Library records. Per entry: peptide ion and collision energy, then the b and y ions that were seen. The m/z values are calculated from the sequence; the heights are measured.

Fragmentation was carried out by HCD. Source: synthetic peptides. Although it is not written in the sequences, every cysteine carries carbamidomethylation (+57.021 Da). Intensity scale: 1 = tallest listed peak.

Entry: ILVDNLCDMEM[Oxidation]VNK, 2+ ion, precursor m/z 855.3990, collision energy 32
'147.113','0.07' y_1|'227.175','1.00' b_2|'261.156','0.24' y_2|'326.244','0.06' b_3|'360.224','0.11' y_3|'441.271','0.07' b_4|'507.260','0.17' y_4|'555.314','0.08' b_5|
'578.246','0.02' y_9 2+|'636.302','0.13' y_5|'668.398','0.05' b_6|'767.343','0.13' y_6|'882.370','0.21' y_7|'943.455','0.02' b_8|'1042.400','0.47' y_8|'1074.496','0.01' b_9|
'1155.484','0.14' y_9|'1203.538','0.01' b_10|'1269.527','0.11' y_10|'1384.554','0.23' y_11|'1483.623','0.14' y_12|'1596.707','0.01' y_13

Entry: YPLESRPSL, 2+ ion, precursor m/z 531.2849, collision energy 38
'132.102','0.01' y_1|'219.134','0.01' y_2|'261.123','0.11' b_2|'316.187','0.14' y_3|'374.207','0.01' b_3|'449.753','0.26' y_8 2+|'472.288','0.03' y_4|'559.320','0.45' y_5|
'688.362','0.96' y_6|'801.446','1.00' y_7|'898.499','0.29' y_8

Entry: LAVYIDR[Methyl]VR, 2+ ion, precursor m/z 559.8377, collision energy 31
'175.119','0.09' y_1|'185.128','0.15' b_2|'274.187','0.01' y_2|'284.197','0.09' b_3|'418.243','0.04' y_6 2+|'444.304','0.11' y_3|'447.260','0.03' b_4|'467.777','0.09' y_7 2+|
'503.296','0.08' y_8 2+|'560.344','1.00' b_5|'675.371','0.02' b_6|'835.478','0.04' y_6|'845.488','0.03' b_7|'944.556','0.04' b_8

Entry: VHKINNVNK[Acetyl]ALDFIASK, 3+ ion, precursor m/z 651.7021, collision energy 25
'147.113','0.22' y_1|'237.135','0.31' b_2|'305.182','0.13' y_3|'403.238','0.34' b_7 2+|'460.259','0.11' b_8 2+|'478.314','0.07' b_4|'517.798','0.09' y_9 2+|'545.312','0.63' b_9 2+|
'565.334','0.22' y_5|'574.819','0.23' y_10 2+|'580.830','0.50' b_10 2+|'680.361','0.43' y_6|'706.399','0.10' b_6|'768.420','0.11' b_13 2+|'793.445','0.76' y_7|'805.468','0.20' b_7|
'824.962','0.07' b_14 2+|'858.986','0.70' y_15 2+|'864.483','1.00' y_8|'919.511','0.10' b_8|'927.515','0.10' y_16 2+|'1034.588','0.42' y_9|'1148.631','0.71' y_10

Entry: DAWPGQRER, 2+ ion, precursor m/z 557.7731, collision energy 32
'175.119','0.23' y_1|'187.071','0.02' b_2|'304.162','0.02' y_2|'371.701','0.42' y_6 2+|'373.151','0.05' b_3|'464.741','0.17' y_7 2+|'500.260','1.00' y_8 2+|'645.343','0.03' y_5|
'742.395','0.31' y_6|'940.427','0.06' b_8

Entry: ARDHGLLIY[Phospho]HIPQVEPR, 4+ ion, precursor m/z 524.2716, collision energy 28
'175.119','0.03' y_1|'240.619','0.07' b_4 2+|'269.130','0.22' b_5 2+|'272.172','0.37' y_2|'314.674','0.01' y_5 2+|'325.672','0.22' b_6 2+|'343.172','0.03' b_3|'363.201','1.00' y_6 2+|
'382.214','0.11' b_7 2+|'401.214','0.07' y_3|'419.536','0.25' b_10 3+|'419.743','0.01' y_7 2+|'438.756','0.05' b_8 2+|'457.231','0.07' b_11 3+|'480.231','0.08' b_4|'482.250','0.04' y_11 3+|
'500.283','0.25' y_4|'532.268','0.06' b_13 3+|'537.253','0.16' b_5|'560.271','0.21' b_9 2+|'609.787','0.09' y_9 2+|'628.341','0.15' y_5|'628.800','0.56' b_10 2+|'650.337','0.15' b_6|
'666.329','0.15' y_10 2+|'685.342','0.15' b_11 2+|'722.871','0.24' y_11 2+|'725.394','0.87' y_6|'763.421','0.06' b_7|'779.413','0.03' y_12 2+|'797.898','0.06' b_13 2+|'807.924','0.01' y_13 2+|
'838.478','0.04' y_7|'876.505','0.07' b_8|'1119.535','0.20' b_9

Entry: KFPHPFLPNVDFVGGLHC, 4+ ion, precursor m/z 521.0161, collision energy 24
'179.048','0.02' y_1|'215.099','0.03' y_3 2+|'272.121','0.02' y_5 2+|'276.171','0.02' b_2|'316.107','0.09' y_2|'321.655','0.08' y_6 2+|'360.199','0.02' b_9 3+|'393.222','0.03' b_10 3+|
'395.189','0.06' y_7 2+|'429.191','0.02' y_3|'431.564','0.08' b_11 3+|'434.247','0.07' b_7 2+|'480.587','0.02' b_12 3+|'482.774','0.03' b_8 2+|'486.213','0.09' y_4|'510.282','0.05' b_4|
'539.795','0.47' b_9 2+|'543.234','1.00' y_5|'589.329','0.13' b_10 2+|'642.303','0.24' y_6|'646.843','0.77' b_11 2+|'720.377','0.43' b_12 2+|'789.371','0.11' y_7|'867.488','0.04' b_7|
'904.398','0.03' y_8

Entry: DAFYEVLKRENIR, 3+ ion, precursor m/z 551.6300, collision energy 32
'175.119','0.03' y_1|'187.071','0.10' b_2|'334.140','0.06' b_3|'344.198','0.01' y_5 2+|'402.246','0.01' y_3|'408.246','0.03' y_6 2+|'464.788','0.05' y_7 2+|'514.322','0.15' y_8 2+|
'531.289','0.01' y_4|'578.844','0.47' y_9 2+|'660.375','1.00' y_10 2+|'733.909','0.60' y_11 2+|'769.428','0.02' y_12 2+

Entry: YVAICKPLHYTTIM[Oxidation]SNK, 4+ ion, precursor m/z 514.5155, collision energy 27
'147.113','0.03' y_1|'263.139','0.16' b_2|'334.176','0.04' b_3|'348.188','0.04' y_3|'449.569','0.01' b_11 3+|'483.252','0.02' b_12 3+|'487.237','0.02' y_8 2+|'495.223','0.13' y_4|
'536.934','0.06' y_13 3+|'541.794','0.04' b_9 2+|'555.766','0.03' y_9 2+|'574.629','0.08' y_14 3+|'598.308','1.00' y_15 3+|'598.969','0.37' b_15 3+|'608.307','0.04' y_5|'631.330','0.29' y_16 3+|
'660.834','0.10' y_11 2+|'673.850','0.01' b_11 2+|'709.355','0.06' y_6|'724.374','0.05' b_12 2+|'724.882','0.08' y_12 2+|'804.897','0.16' y_13 2+|'810.403','0.07' y_7|'861.439','0.04' y_14 2+|
'896.958','0.01' y_15 2+|'973.466','0.05' y_8

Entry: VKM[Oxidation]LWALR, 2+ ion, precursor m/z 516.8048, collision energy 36
'175.119','0.35' y_1|'228.171','0.31' b_2|'288.203','0.08' y_2|'359.240','0.27' y_3|'375.206','0.08' b_3|'467.271','0.33' y_7 2+|'545.319','0.63' y_4|'658.404','1.00' y_5|
'805.439','0.63' y_6|'933.534','0.04' y_7

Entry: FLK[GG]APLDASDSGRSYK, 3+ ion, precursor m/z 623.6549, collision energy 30
'147.113','0.06' y_1|'261.160','0.14' b_2|'310.176','0.02' y_2|'349.185','0.09' y_6 2+|'397.208','0.08' y_3|'406.698','0.03' y_7 2+|'485.733','0.17' y_9 2+|'503.298','0.29' b_3|
'543.247','0.09' y_10 2+|'574.335','0.13' b_4|'599.789','0.05' y_11 2+|'610.331','0.05' y_5|'630.317','0.01' b_11 2+|'648.315','0.97' y_12 2+|'683.833','1.00' y_13 2+|'697.363','0.20' y_6|
'780.394','0.01' b_14 2+|'784.472','0.01' b_6|'804.902','0.69' y_14 2+|'812.390','0.16' y_7|'861.444','0.08' y_15 2+|'861.926','0.06' b_15 2+|'899.422','0.19' y_8|'970.459','0.17' y_9|
'1085.486','0.18' y_10|'1198.570','0.04' y_11|'1295.623','0.17' y_12|'1366.660','0.02' y_13

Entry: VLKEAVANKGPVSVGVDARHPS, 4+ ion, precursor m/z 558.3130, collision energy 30
'106.050','0.02' y_1|'203.103','1.00' y_2|'213.160','0.28' b_2|'284.154','0.70' y_5 2+|'340.162','0.04' y_3|'341.255','0.06' b_3|'341.667','0.06' y_6 2+|'342.177','0.02' y_10 3+|
'391.201','0.07' y_7 2+|'407.551','0.09' y_12 3+|'413.245','0.04' b_8 2+|'419.712','0.19' y_8 2+|'426.558','0.06' y_13 3+|'469.246','0.19' y_9 2+|'470.297','0.15' b_4|'496.263','0.07' y_4|
'507.271','0.07' y_15 3+|'512.762','0.24' y_10 2+|'530.950','0.11' y_16 3+|'541.334','0.17' b_5|'555.317','0.02' b_17 3+|'562.296','0.09' y_11 2+|'563.973','0.13' y_17 3+|'567.300','0.26' y_5|
'587.652','0.22' y_18 3+|'603.864','0.04' b_12 2+|'610.823','0.44' y_12 2+|'630.666','0.41' y_19 3+|'639.333','0.74' y_13 2+|'647.380','0.09' b_13 2+|'673.364','0.96' y_20 3+|'676.716','0.24' b_20 3+|
'682.327','0.37' y_6|'703.381','0.13' y_14 2+|'711.059','0.17' y_21 3+|'725.425','0.07' b_15 2+|'760.402','0.09' y_15 2+|'781.395','0.09' y_7|'795.921','0.15' y_16 2+|'825.483','0.06' b_8|
'832.473','0.06' b_17 2+|'838.417','0.39' y_8|'845.455','0.07' y_17 2+|'880.974','0.07' y_18 2+|'937.485','0.07' y_9|'945.495','0.07' y_19 2+|'953.578','0.04' b_9|'1024.517','0.11' y_10